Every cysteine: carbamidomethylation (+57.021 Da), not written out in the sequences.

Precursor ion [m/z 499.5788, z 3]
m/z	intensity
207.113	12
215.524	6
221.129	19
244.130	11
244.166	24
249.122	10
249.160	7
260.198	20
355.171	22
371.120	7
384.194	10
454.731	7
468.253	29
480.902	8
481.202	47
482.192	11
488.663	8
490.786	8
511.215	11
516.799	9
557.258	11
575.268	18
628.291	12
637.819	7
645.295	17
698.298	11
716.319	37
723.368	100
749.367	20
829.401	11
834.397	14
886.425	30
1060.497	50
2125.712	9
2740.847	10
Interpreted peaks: y2 +IK (260.198), y6 (723.368), b6 (575.268), y7-NH3 (834.397), b6-H2O (557.258), b7-H2O (628.291)
Call: VGTTTDAQGNYEIK
Confidence in the match: about even, 60%
Other candidates: something unlisted [about even, 40%]

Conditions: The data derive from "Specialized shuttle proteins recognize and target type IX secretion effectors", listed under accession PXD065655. The sample comes from Flavobacterium johnsoniae. Sample conditions: strain: CJ1827 (streptomycin-resistant derivative of ATCC 17061); material: cell lysate; medium: Casitone Yeast Extract (CYE); extract: anti-GFP co-immunoprecipitation after DSSO cross-linking. Digested with trypsin. Instrument | Q Exactive Plus. Fragment m/z values are singly charged equivalents where a charge could be assigned, and as recorded otherwise.